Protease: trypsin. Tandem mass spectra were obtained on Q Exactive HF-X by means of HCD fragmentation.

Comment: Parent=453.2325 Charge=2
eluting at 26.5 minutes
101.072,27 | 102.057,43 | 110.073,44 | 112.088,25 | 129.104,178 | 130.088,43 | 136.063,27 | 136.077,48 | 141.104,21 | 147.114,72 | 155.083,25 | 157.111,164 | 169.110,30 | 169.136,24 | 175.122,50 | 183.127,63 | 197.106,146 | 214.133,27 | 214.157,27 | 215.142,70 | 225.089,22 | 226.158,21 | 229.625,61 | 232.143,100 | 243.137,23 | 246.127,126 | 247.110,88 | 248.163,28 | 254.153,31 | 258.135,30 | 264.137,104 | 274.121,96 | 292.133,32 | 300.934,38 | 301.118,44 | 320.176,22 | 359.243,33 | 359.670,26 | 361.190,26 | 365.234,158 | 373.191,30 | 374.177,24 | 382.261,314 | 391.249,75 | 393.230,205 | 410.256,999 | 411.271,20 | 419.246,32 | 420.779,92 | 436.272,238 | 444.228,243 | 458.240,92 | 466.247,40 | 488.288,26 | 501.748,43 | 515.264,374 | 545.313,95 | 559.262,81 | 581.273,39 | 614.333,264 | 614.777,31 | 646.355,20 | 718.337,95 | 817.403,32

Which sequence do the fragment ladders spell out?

At charge 2+, a precursor m/z of 453.2325 gives a neutral mass of 904.450 Da.

From the C-terminus, the y series, with water plus one proton (19.018) as its origin:
y1 175.122: +156.104 = R
y2 232.143: +57.021 = G
y3 361.190: +129.047 = E
y4 458.240: +97.050 = P
y5 515.264: +57.024 = G
y6 614.333: +99.069 = V
Last y ion to whole peptide (MH+): 291.12 = a gap that may be Q + Y (this step gives no order)

Combined: (291.12 Da)VGPEGR. These steps give only the mass of each gap.

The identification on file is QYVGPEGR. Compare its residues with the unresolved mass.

QY weighs 291.122, for the gap of 291.12.
Peptide mass: 904.440 Da (calculated).

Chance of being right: 99%
Explained peaks:
a1	101.072
imm. E	102.057
imm. R-NH3	112.088
imm. Y	136.077
y1-H2O	157.111
y1	175.122
y2-H2O	214.133
y4^2	229.625
y2	232.143
int. VGP	254.153
y5^2	258.135
a2	264.137
b2-H2O	274.121
b2	292.133
y3	361.190
b3-H2O	373.191
b3-NH3	374.177
prec-H2O^2	444.228
y4	458.240
y5	515.264
y6	614.333